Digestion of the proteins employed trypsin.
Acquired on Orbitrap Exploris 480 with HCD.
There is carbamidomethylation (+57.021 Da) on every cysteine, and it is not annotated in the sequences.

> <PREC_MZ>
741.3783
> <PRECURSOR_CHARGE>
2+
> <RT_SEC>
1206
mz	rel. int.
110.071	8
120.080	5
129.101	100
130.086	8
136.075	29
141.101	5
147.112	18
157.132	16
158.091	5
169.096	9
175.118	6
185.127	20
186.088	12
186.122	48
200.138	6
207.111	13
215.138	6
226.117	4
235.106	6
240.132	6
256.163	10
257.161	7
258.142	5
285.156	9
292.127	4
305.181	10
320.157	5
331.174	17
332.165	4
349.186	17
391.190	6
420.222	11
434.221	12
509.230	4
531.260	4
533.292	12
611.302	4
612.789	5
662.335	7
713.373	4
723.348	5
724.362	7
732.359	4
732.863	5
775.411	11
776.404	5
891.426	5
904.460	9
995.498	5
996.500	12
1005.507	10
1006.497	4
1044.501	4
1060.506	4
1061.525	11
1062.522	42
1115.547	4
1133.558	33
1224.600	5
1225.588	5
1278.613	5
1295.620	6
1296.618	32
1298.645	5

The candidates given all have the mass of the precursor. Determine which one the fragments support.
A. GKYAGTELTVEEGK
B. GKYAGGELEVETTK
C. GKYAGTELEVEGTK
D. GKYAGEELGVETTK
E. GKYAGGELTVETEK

Answer: C
Matched b and y ions by option: 12 for A, 9 for B, 14 for C, 8 for D and 9 for E.

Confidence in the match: very high
Fragment ions:
y1-H2O 129.101
y1-NH3 130.086
immonium Y 136.075
y1 147.112
b2-NH3 169.096
b2 186.122
int(YA-CO) 207.111
int(YA) 235.106
int(YAG) 292.127
y3 305.181
b3-H2O 331.174
b3-NH3 332.165
b3 349.186
b4 420.222
y4 434.221
y5 533.292
y6 662.335
precursor-H2O 2+ 732.359
precursor-NH3 2+ 732.863
y7 775.411
y8 904.460
y9 1005.507
y10-H2O 1044.501
y10 1062.522
y11-H2O 1115.547
y11 1133.558
y12-H2O 1278.613
y12 1296.618